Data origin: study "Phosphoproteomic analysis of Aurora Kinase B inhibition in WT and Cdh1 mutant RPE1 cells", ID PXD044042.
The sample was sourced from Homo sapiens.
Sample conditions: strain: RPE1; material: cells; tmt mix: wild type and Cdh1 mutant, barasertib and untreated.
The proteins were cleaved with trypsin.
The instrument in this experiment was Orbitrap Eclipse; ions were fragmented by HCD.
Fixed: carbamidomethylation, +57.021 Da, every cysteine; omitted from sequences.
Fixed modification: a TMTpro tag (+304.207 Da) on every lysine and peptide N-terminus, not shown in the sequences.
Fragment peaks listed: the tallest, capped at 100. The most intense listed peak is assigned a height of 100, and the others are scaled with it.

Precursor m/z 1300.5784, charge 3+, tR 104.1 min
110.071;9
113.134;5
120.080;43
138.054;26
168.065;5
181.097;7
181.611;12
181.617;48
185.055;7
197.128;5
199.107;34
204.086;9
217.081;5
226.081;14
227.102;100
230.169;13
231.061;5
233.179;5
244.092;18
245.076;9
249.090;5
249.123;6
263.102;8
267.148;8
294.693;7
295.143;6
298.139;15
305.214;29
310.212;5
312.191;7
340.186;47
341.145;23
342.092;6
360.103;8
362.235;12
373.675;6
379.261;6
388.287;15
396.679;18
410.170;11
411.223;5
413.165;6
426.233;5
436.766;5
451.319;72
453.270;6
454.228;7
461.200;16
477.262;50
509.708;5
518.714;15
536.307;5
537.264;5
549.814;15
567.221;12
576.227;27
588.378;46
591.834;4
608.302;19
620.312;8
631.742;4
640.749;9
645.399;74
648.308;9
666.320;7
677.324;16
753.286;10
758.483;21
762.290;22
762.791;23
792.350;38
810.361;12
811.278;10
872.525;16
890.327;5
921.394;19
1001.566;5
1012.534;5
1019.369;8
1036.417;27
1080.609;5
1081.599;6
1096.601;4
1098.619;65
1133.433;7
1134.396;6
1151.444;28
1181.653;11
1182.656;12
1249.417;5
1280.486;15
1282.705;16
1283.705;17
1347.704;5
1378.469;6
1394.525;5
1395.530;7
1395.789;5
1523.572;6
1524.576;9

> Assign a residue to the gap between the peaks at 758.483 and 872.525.
The separation is 114.042, consistent with asparagine (N) at residue mass 114.043.

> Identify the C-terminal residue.
That is lysine (K).

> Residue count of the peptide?
It contains 28 residues.

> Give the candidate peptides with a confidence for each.
1. GDMS(ph)DEDDENEFFDAPEIITM(ox)PENLGHK - 99%

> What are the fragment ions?
451.319 [y1] | 588.378 [y2] | 294.693 [y2^2] | 645.399 [y3] | 758.483 [y4] | 872.525 [y5] | 436.766 [y5^2] | 1001.566 [y6] | 1098.619 [y7] | 549.814 [y7^2] | 362.235 [b1] | 477.262 [b2] | 608.302 [b3] | 890.327 [b5] | 1019.369 [b6] | 1134.396 [b7] | 1249.417 [b8] | 1378.469 [b9] | 1080.609 [y7-H2O] | 1081.599 [y7-NH3] | 1181.653 [y8-CH4SO] | 1282.705 [y9-CH4SO] | 1395.789 [y10-CH4SO] | 677.324 [b4-H3PO4] | 792.350 [b5-H3PO4] | 921.394 [b6-H3PO4] | 1036.417 [b7-H3PO4] | 1151.444 [b8-H3PO4] | 1280.486 [b9-H3PO4] | 1394.525 [b10-H3PO4] | 1523.572 [b11-H3PO4] | 199.107 [int(PE-CO)] | 217.081 [int(DE-CO)] | 226.081 [int(EN-H2O)] | 227.102 [int(PE)] | 231.061 [int(DD)] | 244.092 [int(EN)] | 245.076 [int(DE)] | 249.090 [int(TM(ox))] | 263.102 [int(FD)] | 267.148 [int(FF-CO)] | 295.143 [int(FF)] | 298.139 [int(APE)] | 340.186 [int(PEI)] | 341.145 [int(PEN)] | 342.092 [int(DED-H2O)] | 360.103 [int(DED)] | 410.170 [int(FFD)] | 411.223 [int(APEI)] | 413.165 [int(DAPE)] | 453.270 [int(PEII)] | 454.228 [int(PENL)] | 648.308 [int(PENLGH)] | 110.071 [imm(H)] | 120.080 [imm(F)] | 305.214 [whole tag] | 1182.656 [y8-CH4SO 13C] | 1283.705 [y9-CH4SO 13C] | 1395.530 [b10-H3PO4 13C] | 1524.576 [b11-H3PO4 13C]

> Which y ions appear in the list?
y1, y2, y3, y4, y5, y6 and y7.

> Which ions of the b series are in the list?
b1, b2, b3, b5, b6, b7, b8 and b9.

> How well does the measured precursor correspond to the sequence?
m/z calculated: 1300.5769. Resulting error: +1.2 ppm.